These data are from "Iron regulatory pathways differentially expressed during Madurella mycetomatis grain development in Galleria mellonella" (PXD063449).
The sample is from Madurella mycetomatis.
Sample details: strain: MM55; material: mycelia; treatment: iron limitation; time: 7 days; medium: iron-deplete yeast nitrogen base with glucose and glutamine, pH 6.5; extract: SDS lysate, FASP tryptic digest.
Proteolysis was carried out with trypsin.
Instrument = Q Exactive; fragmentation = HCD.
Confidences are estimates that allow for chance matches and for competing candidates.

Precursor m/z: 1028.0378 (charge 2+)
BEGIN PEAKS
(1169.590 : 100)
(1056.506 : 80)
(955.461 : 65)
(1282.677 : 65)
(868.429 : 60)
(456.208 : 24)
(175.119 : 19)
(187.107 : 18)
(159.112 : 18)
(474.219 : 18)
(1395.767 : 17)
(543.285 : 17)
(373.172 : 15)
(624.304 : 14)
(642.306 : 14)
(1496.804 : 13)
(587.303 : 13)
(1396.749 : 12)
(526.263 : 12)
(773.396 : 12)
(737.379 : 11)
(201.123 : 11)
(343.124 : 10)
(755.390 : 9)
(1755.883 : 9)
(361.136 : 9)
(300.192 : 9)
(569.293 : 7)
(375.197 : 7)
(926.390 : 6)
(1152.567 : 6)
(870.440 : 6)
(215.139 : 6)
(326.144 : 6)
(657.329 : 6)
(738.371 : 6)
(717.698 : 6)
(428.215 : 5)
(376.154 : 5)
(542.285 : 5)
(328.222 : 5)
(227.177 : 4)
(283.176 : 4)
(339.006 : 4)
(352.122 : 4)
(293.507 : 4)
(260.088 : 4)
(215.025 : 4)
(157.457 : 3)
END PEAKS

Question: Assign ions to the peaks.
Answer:
175.119 → y1 +R
375.197 → y3 +AE
543.285 → y5 +PA
657.329 → y6 +N
868.429 → y8 +PN
955.461 → y9 +S
1056.506 → y10 +T
1169.590 → y11 +L
1282.677 → y12 +I
1395.767 → y13 +L
1496.804 → y14 +T
1755.883 → y17 +SGD
187.107 → b2 +SV
300.192 → b3 +L
773.396 → b8
526.263 → y5-NH3
1152.567 → y11-NH3
642.306 → b7-H2O
755.390 → b8-H2O
159.112 → a2
201.123 → int. LS
215.139 → int. TL
227.177 → int. LI
260.088 → int. SGD
326.144 → int. PNN
328.222 → int. TLI
361.136 → int. SGDT
373.172 → int. LSGD

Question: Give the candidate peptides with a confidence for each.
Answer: SVLSGDTLILTSPNNPAAER
How sure: firm

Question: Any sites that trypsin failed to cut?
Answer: No site was missed.

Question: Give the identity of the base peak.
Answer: The peak at m/z 1169.590 is y11: the last 11 residues (LTSPNNPAAER), charge 1+.